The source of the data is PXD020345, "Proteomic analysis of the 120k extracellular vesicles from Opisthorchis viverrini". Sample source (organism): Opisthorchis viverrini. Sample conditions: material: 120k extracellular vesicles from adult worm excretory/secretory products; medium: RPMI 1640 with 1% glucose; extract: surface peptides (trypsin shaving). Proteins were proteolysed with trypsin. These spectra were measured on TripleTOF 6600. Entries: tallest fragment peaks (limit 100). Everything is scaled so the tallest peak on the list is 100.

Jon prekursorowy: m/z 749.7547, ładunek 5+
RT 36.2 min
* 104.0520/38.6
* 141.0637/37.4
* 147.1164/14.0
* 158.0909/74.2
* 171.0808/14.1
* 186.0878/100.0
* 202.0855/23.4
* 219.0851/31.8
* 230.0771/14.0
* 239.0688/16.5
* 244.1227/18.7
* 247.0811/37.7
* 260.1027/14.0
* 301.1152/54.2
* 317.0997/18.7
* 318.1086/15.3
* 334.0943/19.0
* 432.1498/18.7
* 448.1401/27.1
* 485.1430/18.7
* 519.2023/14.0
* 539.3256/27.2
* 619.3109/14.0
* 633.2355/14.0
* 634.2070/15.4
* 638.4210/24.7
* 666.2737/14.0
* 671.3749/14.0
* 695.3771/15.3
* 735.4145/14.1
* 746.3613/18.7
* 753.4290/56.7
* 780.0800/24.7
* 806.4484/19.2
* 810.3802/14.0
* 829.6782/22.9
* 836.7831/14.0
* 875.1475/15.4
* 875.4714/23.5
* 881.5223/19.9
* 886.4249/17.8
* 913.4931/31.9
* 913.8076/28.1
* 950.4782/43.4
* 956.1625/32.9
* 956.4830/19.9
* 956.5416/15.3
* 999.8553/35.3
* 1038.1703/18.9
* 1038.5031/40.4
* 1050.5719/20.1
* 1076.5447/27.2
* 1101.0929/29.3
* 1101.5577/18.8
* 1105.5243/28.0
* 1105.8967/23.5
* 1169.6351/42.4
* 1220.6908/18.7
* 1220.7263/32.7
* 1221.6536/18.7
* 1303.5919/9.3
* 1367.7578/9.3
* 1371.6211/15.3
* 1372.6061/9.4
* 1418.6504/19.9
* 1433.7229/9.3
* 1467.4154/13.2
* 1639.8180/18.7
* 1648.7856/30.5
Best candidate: NADMSNDMQDDAVHTAAYALDKFPLEKDVAAHLK - 0.99
Mass error: -5.0 ppm | Explained intensity: 50% | Protein match: Dynein light chain type 1 (X801_00839, A0A1S8X928) | Residues: 10-43 | Measured neutral mass: 3743.737 Da | Order taken from the database: N1-A2, S5-N6, A12-V13, A16-K22, P24-E26, D28-V29, A30-K34
Interpreted peaks: 186.0878 [b2]; 158.0909 [a2]; 753.4290 [y7]; 301.1152 [b3]; 1169.6351 [y21²⁺]; 1038.5031 [y28³⁺ M+1]; 104.0520 [M immonium]; 999.8553 [y27³⁺]; 956.1625 [y26³⁺]; 913.4931 [y25³⁺]; 1648.7856 [y30-NH3²⁺]; 1101.0929 [y20²⁺]; 539.3256 [y5]; 780.0800 [y21³⁺]; 1050.5719 [y19²⁺]; 881.5223 [y8]; 1038.1703 [y28³⁺]; 432.1498 [b4]; 746.3613 [parent-NH3⁵⁺]; 1220.6908 [y11]; 875.1475 [y24³⁺]; 318.1086 [internal ADM]; 735.4145 [y7-H2O]; 230.0771 [internal ND]; 633.2355 [b6]; 836.7831 [y23³⁺]; 1367.7578 [y12]; 1433.7229 [y26²⁺]